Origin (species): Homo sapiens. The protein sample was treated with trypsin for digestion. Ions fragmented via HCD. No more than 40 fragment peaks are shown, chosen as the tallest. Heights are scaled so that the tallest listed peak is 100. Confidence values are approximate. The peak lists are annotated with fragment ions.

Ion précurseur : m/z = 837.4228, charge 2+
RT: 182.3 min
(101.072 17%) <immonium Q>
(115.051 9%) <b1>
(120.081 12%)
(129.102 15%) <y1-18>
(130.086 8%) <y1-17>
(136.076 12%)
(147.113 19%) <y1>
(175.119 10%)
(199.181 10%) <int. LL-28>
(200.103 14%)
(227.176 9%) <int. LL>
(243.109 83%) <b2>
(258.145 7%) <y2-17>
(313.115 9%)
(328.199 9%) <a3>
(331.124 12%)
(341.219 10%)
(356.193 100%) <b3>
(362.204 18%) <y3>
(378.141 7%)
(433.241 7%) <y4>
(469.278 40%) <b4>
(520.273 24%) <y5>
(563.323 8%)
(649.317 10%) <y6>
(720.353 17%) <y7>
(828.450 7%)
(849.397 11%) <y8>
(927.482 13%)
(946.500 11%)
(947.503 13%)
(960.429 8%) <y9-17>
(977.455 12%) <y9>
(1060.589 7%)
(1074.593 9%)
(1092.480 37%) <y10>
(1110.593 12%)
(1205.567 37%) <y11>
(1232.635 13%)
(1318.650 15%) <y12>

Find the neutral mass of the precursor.
The neutral mass is 1672.831 Da, from (m/z − 1.00728) × 2.

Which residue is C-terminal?
K = lysine.

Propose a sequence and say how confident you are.
[Carbamyl]-AQLLLDQEAESASQK, secure, 99%

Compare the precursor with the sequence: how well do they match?
Theory gives m/z 837.4207; the error is then +2.5 ppm.